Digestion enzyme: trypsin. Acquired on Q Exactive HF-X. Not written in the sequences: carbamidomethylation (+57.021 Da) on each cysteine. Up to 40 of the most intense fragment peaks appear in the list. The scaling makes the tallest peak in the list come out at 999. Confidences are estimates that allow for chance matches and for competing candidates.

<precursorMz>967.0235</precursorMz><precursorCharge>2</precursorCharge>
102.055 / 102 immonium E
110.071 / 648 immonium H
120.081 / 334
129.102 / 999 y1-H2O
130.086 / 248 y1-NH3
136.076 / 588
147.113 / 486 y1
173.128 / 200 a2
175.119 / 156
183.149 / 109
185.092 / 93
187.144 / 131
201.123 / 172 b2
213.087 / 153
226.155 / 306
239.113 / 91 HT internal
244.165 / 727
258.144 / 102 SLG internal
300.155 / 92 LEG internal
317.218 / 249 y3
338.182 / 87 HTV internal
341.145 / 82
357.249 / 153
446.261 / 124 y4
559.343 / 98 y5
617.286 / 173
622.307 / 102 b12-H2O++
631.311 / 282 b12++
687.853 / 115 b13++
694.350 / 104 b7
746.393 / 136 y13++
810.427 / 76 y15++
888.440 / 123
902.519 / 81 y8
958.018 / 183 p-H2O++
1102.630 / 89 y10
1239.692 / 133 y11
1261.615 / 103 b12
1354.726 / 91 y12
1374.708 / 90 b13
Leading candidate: LSLGAHDHTVTEILEGLK
Match probability: 99%
Monoisotopic mass: 1932.0316 Da
Mass error: +0.4 ppm
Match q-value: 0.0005
Measured neutral mass: 1932.032 Da
Cleavage: one end was not made by the enzyme